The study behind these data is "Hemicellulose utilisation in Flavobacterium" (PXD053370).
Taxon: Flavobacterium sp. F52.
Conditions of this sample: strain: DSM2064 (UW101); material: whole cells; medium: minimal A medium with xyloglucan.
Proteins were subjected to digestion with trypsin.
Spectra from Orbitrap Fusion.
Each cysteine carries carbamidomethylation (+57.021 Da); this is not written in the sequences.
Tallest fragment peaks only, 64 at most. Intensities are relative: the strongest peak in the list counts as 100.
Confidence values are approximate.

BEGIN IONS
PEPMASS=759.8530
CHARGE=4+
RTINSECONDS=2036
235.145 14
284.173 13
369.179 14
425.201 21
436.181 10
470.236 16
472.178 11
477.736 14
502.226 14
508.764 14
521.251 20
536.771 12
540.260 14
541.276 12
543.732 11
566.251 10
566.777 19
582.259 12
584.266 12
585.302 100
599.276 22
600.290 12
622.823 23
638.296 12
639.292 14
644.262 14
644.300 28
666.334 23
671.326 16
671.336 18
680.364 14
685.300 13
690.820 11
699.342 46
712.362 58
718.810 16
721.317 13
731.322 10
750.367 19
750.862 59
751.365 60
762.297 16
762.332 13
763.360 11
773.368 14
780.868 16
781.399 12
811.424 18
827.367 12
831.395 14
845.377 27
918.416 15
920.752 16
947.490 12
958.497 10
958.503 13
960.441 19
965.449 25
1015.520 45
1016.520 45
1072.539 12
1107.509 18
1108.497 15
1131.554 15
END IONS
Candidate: YVNAIHSSSFPDGTYGGNPGGFVIEGEHK (good, 90%)
Elemental formula: C136H194N36O44; Precursor error: -7.3 ppm; Residues the ladder does not order: Y1-F10, P11-G13, G16-N18, G26-E27, H28-K29
Fragment ions: 235.145 [a2], 284.173 [y2], 470.236 [y4], 536.771 [y10^2], 582.259 [y5-17], 585.302 [y11^2], 599.276 [y5], 644.300 [y19^3], 690.820 [y14-17^2], 699.342 [y14^2], 712.362 [y6], 780.868 [y15^2], 811.424 [y7], 831.395 [y16^2], 958.497 [y8], 1015.520 [y9], 1016.520 [y9 isotope], 1072.539 [y10]